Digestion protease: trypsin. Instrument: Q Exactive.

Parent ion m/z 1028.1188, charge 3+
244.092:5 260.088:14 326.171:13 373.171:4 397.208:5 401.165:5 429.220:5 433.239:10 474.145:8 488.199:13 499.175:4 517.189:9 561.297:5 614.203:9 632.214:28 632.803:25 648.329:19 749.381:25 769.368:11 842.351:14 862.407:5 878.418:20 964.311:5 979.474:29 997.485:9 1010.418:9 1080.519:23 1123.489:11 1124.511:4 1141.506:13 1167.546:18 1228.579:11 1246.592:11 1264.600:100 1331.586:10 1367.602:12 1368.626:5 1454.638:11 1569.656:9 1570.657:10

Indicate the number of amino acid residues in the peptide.
Peptide length = 30 residues.

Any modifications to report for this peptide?
No, nothing to report.

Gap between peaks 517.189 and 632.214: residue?
The spacing comes out at 115.025. That corresponds to aspartate (D), residue mass 115.027.

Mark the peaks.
{"y4": 433.24, "y5": 561.30, "y6": 648.33, "y7": 749.38, "y8": 878.42, "y9": 979.47, "y10": 1080.52, "y11": 1167.55, "y12": 1264.60, "y12++": 632.80, "y13": 1367.60, "y14": 1454.64, "y15": 1569.66, "b5": 517.19, "b6": 632.21, "b8": 842.35, "b11": 1141.51, "y12-H2O": 1246.59, "b5-H2O": 499.18, "b6-H2O": 614.20, "b11-H2O": 1123.49, "internal DQ": 244.09, "internal SGD": 260.09, "internal DPI": 326.17, "internal LSGD": 373.17, "internal PIDA": 397.21, "internal GDLD": 401.17, "internal DDQD": 474.15, "y15 isotope": 1570.66}

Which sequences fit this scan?
SADDQDPIDALSGDLDSCPSTTETSQNTAK
Confidence: 99%
Runners-up: none in contention

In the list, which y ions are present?
y4, y5, y6, y7, y8, y9, y10, y11, y12, y13, y14 and y15.

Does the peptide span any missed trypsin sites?
None were missed.

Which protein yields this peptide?
Calpastatin (CAST, F6WXA7, Macaca mulatta), residues 720 to 749; the same sequence is also encoded elsewhere (other genes: 1).